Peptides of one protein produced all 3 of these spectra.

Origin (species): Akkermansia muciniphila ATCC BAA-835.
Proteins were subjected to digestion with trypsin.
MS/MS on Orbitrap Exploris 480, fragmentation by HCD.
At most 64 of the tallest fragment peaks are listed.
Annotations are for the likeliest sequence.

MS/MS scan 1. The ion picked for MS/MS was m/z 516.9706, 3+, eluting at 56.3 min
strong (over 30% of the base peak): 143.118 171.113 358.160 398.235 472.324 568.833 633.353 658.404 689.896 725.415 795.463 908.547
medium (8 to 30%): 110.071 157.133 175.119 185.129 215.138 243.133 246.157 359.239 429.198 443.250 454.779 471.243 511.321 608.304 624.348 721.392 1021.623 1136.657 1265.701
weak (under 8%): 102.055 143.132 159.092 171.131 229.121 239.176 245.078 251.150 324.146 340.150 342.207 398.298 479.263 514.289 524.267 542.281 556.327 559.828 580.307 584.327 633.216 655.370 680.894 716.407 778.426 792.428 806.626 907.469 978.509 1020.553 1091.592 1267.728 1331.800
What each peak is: 102.055 imm. E; 110.071 imm. H; 143.118 a2; 157.133 internal AI-CO; 159.092 imm. W; 171.113 b2; 175.119 y1; 185.129 internal AI; 215.138 internal IE-CO; 243.133 internal IE; 245.078 internal ED; 246.157 y2; 251.150 internal LH; 324.146 internal HW; 340.150 internal IED-H2O; 358.160 internal IED; 359.239 y3; 398.235 y6^2; 429.198 internal AIED; 454.779 y7^2; 471.243 internal IEDL; 472.324 y4; 479.263 internal DLLH; 511.321 y8^2; 559.828 y9-H2O^2; 568.833 y9^2; 624.348 y10-H2O^2; 633.353 y10^2; 658.404 y5; 680.894 y11-H2O^2; 689.896 y11^2; 716.407 y12-H2O^2; 725.415 y12^2; 795.463 y6; 908.547 y7; 1021.623 y8; 1136.657 y9; 1265.701 y10
Match: VAIEDLLHWLIAR, probability 99%

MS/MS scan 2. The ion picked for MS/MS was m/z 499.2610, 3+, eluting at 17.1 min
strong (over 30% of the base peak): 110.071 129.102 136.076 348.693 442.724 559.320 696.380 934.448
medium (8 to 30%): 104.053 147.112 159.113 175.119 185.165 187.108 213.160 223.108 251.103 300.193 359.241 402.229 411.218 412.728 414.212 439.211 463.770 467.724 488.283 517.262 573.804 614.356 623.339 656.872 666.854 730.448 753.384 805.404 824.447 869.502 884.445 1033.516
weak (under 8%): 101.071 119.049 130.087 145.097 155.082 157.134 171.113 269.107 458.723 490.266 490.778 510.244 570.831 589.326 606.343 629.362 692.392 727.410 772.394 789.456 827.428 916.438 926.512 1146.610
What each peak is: 101.071 imm. Q; 129.102 y1-H2O; 130.087 y1-NH3; 136.076 imm. Y; 147.112 y1; 223.108 a2; 251.103 b2; 300.193 internal SVL; 458.723 y8-H2O^2; 467.724 y8^2; 517.262 y9^2; 573.804 y10^2; 589.326 y5; 623.339 y11^2; 666.854 y12^2; 805.404 y7; 916.438 y8-H2O; 934.448 y8; 1033.516 y9; 1146.610 y10
Match: YSVLVESEKQADK, probability 99%

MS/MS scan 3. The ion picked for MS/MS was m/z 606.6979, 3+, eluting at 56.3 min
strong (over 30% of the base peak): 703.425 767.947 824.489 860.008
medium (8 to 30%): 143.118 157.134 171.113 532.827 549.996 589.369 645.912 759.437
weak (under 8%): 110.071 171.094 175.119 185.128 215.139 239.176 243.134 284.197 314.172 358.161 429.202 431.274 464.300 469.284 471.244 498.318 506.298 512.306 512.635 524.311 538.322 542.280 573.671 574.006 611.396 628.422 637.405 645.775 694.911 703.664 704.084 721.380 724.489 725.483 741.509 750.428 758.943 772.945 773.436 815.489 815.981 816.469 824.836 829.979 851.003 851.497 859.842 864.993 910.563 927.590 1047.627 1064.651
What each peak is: 110.071 imm. H; 143.118 a2; 157.134 internal AI-CO; 171.113 b2; 175.119 y1; 185.128 internal AI; 215.139 internal IE-CO; 243.134 internal IE; 284.197 b3; 314.172 internal AIE; 358.161 internal IED; 429.202 internal AIED; 464.300 y7^2; 471.244 internal IEDL; 498.318 y4-NH3; 524.311 y8-NH3^2; 532.827 y8^2; 549.996 y13^3; 573.671 y14^3; 574.006 y14^3+i; 589.369 y9^2; 611.396 y5-NH3; 628.422 y5; 645.912 y10^2; 694.911 y11-NH3^2; 703.425 y11^2; 724.489 y6-NH3; 741.509 y6; 758.943 y12-H2O^2; 759.437 y12-NH3^2; 767.947 y12^2; 815.489 y13-H2O^2; 815.981 y13-NH3^2; 824.489 y13^2; 851.003 y14-H2O^2; 851.497 y14-NH3^2; 860.008 y14^2; 910.563 y7-NH3; 927.590 y7; 1047.627 y8-NH3; 1064.651 y8
Match: VAIEDLLHWLIARIR, probability 99%

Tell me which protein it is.
glycine--tRNA ligase (Amuc_1774, B2UMN6).

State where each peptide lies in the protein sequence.
YSVLVESEKQADK (135-147), VAIEDLLHWLIAR (511-523), VAIEDLLHWLIARIR (511-525).

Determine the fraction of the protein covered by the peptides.
Coverage: 28 of 525 residues, 5%.